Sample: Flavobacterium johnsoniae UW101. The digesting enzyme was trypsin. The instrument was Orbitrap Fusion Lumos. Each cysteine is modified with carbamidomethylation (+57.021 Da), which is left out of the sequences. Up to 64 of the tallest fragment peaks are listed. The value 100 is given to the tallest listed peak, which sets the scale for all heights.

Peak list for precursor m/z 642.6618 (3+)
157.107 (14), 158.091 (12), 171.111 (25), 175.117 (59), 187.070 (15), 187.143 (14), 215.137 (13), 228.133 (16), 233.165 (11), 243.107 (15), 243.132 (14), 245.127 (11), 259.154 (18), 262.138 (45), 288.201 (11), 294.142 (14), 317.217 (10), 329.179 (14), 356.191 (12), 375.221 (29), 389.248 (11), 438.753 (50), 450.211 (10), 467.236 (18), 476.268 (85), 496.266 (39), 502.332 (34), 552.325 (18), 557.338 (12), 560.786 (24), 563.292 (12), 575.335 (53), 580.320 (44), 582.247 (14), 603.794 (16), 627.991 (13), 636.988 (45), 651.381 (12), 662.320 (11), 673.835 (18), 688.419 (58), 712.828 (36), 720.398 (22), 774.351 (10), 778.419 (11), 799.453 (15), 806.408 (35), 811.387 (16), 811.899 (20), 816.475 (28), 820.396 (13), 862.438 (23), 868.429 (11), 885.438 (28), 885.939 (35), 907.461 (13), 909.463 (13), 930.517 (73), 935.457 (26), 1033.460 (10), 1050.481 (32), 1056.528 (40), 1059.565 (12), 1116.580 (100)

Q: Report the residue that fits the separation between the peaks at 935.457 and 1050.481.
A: Peak-to-peak difference 115.024; matches aspartate (D), residue mass 115.027.

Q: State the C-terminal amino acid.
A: Arginine [R].

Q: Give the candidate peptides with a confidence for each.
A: RFYLPEEDRW(+31.99)ITLR
Probability correct: 90%

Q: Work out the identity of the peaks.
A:
  175.117 y(1)
  438.753 y(6)^2+
  636.988 precursor-NH3^3+
  580.320 b(4)
  496.266 y(7)^2+
  712.828 b(10)^2+
  885.939 y(13)^2+ 13C
  806.408 b(6)
  502.332 y(4)
  1050.481 b(8)
  885.438 y(13)^2+
  935.457 b(7)
  560.786 y(8)^2+
  720.398 y(5)
  811.899 y(12)^2+
  467.236 b(3)
  673.835 y(10)^2+
  552.325 a(4)
  603.794 b(9)^2+
  811.387 b(12)-NH3^2+
  157.107 y(1)-H2O
  907.461 a(7)
  158.091 y(1)-NH3
  563.292 b(4)-NH3
  389.248 y(3)
  778.419 a(6)
  288.201 y(2)
  1033.460 b(8)-NH3
  450.211 b(3)-NH3

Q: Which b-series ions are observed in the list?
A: b3, b4, b6, b7, b8, b9 and b10.